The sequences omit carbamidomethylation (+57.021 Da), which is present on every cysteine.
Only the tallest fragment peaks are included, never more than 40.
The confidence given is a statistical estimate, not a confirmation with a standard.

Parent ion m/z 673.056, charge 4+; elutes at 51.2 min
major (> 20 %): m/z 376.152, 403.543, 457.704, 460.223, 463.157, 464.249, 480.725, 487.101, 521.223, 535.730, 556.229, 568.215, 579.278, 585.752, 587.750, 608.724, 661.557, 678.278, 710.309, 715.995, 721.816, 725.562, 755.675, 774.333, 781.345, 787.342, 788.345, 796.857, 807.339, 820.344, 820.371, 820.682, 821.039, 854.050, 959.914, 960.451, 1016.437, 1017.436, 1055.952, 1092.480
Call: MVVSQIDGHMSGQMVEHLMN[Deamidated]SVMK (confidence 0.90)
Bonds covered: 7 of 23
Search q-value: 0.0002
Precursor neutral mass: 2688.195 Da
Residues whose order the peaks leave open: M1-V2, S4-I6, D7-E16, H17-L18, S21-K24
Peaks accounted for: y22³⁺ at 820.371 | y6 at 710.309 | y4 at 464.249 | y21³⁺ at 787.342 | y8²⁺ at 480.725 | y5 at 579.278 | y8 at 960.451 | y18²⁺ at 1016.437 | b19²⁺ at 1055.952

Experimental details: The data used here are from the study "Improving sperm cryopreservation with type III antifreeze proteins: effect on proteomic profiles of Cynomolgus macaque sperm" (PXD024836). The sample: organism: Macaca fascicularis; material: sperm. Peptides were generated by digestion with trypsin. The peptides were measured on timsTOF Pro.